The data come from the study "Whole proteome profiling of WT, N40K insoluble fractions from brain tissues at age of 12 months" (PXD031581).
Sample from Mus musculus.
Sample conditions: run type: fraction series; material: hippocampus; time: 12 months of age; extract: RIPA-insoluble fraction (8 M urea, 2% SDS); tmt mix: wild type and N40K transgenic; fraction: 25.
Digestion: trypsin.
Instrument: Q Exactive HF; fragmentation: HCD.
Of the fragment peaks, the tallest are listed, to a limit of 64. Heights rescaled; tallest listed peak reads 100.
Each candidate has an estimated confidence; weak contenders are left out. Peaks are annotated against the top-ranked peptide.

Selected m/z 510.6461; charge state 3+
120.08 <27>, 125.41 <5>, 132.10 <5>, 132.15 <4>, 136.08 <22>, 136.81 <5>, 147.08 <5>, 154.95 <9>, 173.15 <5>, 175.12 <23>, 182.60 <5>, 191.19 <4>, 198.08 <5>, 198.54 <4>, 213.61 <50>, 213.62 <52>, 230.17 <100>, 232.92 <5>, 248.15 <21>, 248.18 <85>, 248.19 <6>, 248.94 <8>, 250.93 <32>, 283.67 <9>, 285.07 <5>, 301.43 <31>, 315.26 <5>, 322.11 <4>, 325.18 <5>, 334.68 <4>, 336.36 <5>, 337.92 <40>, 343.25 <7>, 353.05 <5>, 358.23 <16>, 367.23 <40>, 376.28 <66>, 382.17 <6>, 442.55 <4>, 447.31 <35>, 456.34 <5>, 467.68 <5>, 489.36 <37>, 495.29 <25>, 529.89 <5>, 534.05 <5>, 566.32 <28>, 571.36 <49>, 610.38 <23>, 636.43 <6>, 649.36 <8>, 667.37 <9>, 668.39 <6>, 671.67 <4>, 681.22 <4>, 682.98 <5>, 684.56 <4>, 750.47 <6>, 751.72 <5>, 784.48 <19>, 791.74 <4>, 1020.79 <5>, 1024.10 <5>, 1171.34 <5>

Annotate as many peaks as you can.
376.28 (y1+ +K(tmt)) | 489.36 (y2+ +L) | 636.43 (y3+ +F) | 750.47 (y4+ +N) | 367.23 (b1+ +(tmt)-H) | 495.29 (b2+ +Q) | 248.15 (b2++) | 566.32 (b3+ +A) | 283.67 (b3++) | 667.37 (b4+ +T) | 649.36 (b4-H2O+) | 325.18 (b4-H2O++) | 120.08 (immonium F) | 230.17 (whole tag)

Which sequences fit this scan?
* (tmt)-HQATINFLK(tmt), probability 99%

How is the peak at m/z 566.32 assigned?
The m/z 566.32 peak is b3+, meaning the first 3 residues (HQA), charge 1+.